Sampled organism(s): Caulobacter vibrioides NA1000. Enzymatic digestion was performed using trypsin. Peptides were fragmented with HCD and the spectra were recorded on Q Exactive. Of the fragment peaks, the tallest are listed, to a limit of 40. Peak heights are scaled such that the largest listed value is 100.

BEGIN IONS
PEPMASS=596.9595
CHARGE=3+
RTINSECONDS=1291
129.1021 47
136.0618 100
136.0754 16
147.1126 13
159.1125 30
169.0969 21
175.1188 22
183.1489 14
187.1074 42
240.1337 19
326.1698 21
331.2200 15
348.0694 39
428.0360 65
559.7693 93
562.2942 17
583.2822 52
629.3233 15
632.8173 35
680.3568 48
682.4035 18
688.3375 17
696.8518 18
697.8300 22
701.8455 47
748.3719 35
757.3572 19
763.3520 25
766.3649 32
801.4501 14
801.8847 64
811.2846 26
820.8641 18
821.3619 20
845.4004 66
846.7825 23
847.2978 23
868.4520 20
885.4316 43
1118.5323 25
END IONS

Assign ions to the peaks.
y1 = 147.1126; y5 = 562.2942; y6 = 748.3719; y7 = 885.4316; y12²⁺ = 701.8455; y13²⁺ = 766.3649; y14²⁺ = 801.8847; y15²⁺ = 845.4004; b2 = 187.1074; y1-H2O = 129.1021; y13-H2O²⁺ = 757.3572; b2-H2O = 169.0969; b3-H2O = 240.1337; a2 = 159.1125

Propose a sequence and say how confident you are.
VSAEGAEFIHWSRDGK
Certainty: very high
Could also be: -

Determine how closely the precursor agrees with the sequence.
Theoretical m/z 596.9603; mass error -1.4 ppm.